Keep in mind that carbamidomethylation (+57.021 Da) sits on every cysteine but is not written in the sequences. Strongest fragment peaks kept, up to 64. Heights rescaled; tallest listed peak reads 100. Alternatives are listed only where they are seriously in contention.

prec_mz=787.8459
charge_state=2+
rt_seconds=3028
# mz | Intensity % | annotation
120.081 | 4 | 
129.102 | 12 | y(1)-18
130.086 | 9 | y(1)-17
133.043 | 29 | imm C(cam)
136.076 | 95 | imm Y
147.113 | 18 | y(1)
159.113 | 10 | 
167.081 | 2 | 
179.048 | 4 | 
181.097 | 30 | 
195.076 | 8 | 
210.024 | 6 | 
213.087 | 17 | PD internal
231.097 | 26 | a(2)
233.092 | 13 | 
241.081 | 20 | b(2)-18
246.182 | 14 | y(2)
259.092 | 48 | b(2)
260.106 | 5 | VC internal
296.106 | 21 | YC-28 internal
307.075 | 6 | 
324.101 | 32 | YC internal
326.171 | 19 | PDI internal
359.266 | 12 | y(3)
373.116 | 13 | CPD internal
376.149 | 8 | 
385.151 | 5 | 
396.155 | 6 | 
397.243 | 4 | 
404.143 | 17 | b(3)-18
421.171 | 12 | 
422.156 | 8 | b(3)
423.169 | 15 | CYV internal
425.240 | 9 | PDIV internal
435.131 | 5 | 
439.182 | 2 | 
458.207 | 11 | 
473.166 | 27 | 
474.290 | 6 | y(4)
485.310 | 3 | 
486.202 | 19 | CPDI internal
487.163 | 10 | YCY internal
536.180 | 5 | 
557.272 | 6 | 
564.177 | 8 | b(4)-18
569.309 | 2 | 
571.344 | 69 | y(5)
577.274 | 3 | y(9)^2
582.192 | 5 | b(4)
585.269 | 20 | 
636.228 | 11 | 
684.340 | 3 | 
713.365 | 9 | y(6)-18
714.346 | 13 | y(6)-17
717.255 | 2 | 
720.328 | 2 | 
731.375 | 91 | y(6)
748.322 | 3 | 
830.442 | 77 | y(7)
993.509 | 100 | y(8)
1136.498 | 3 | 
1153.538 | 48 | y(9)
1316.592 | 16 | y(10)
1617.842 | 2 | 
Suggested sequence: EEYCYVCPDIVK
Confidence: 0.99
Modifications: only the fixed ones; Molecular formula: C69H103N15O23S2; Monoisotopic mass: 1573.6793 Da; Precursor error: -1.3 ppm; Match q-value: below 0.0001; Measured neutral mass: 1573.677 Da; Residues whose order the peaks leave open: none

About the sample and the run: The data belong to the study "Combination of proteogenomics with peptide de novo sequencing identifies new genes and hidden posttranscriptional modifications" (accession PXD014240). Source species: Sordaria macrospora. Sample details: strain: R19027 (wild type); genotype: wild type; genome: PRJNA391581; material: mycelium; time: 7 days; medium: BMM liquid medium; method: trypsin digestion, pH 8. The peptides come from proteins digested with trypsin.